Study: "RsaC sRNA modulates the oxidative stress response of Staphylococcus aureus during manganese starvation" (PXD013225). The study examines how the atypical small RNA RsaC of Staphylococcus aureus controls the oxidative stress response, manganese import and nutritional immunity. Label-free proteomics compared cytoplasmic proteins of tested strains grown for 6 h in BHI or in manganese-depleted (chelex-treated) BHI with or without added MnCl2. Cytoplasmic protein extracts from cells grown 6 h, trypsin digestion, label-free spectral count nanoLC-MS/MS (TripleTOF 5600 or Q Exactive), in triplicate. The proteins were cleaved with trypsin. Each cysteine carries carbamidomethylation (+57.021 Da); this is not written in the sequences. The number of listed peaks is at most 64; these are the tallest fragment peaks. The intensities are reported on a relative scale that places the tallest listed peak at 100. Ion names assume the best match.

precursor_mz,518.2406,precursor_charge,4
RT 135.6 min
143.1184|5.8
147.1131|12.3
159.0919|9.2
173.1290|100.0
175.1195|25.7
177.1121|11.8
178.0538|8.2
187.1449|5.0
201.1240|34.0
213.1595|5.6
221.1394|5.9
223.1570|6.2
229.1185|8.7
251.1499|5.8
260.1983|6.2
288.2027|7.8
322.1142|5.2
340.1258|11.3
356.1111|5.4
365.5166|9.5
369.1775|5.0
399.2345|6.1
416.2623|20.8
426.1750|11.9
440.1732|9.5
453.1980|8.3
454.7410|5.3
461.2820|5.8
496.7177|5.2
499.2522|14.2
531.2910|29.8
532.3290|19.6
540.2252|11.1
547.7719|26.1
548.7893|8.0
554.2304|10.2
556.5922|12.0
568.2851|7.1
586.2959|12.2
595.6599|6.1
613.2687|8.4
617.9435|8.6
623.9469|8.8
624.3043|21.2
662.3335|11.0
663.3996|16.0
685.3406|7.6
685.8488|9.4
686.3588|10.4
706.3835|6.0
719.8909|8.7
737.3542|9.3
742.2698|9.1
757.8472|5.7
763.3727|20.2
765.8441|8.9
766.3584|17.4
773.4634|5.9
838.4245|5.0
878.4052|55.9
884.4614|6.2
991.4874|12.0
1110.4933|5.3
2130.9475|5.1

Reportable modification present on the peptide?
No modification to report.

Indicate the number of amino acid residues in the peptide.
The peptide is 17 residues long.

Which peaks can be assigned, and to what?
y1 +R = 175.1195, y2 +L = 288.2027, y3 +Q = 416.2623, y4 +D = 531.2910, y5 +M = 662.3335, y6 +T = 763.3727, y7 +D = 878.4052, y8 +I = 991.4874, y12^2 = 765.8441, y13^3 +H = 556.5922, y15^3 +DS = 623.9469, b2 +SI = 201.1240, b9^2 = 540.2252, y3-17 = 399.2345, a2 = 173.1290, internal HI-28 = 223.1570, internal ID = 229.1185, internal HI = 251.1499, internal DSH-18 = 322.1142, internal DSH = 340.1258, imm. W = 159.0919

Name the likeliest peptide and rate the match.
SIDSHWTDHIDTMDQLR
Est. probability: 0.99

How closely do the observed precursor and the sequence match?
Computed m/z 518.2391, giving +2.9 ppm error.

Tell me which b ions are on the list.
b2 and b9.

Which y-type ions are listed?
y1, y2, y3, y4, y5, y6, y7, y8, y12, y13 and y15.

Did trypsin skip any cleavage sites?
No missed sites.